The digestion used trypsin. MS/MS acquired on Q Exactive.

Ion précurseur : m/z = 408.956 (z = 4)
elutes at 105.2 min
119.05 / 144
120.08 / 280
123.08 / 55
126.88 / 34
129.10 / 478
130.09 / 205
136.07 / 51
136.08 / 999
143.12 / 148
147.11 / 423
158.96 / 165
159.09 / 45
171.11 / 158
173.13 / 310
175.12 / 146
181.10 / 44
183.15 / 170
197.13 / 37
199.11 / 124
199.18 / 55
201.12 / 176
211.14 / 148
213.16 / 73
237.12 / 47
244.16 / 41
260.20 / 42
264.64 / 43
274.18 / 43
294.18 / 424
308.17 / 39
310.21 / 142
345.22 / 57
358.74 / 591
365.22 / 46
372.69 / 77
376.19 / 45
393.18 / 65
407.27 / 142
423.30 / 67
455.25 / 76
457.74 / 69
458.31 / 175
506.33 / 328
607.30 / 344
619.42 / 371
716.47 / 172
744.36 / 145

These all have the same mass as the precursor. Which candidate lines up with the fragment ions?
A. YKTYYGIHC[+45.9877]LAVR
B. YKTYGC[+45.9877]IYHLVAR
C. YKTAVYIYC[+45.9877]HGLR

Choose A, YKTYYGIHC[+45.9877]LAVR.

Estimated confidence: firm
Matched peaks:
y1 175.12
y2 274.18
y3 345.22
y4 458.31
y5 607.30
y6 744.36
y6++ 372.69
y8++ 457.74
b3-NH3 376.19
a3 365.22
internal-GIH 308.17
imm Y 136.08
Likely co-fragmented peptide: TPLVIFK, 2+, precursor 409.26. Ions: y1 147.11, b2 199.11, y2 294.18, y3 407.27, y4 506.33, y5 619.42, y6 716.47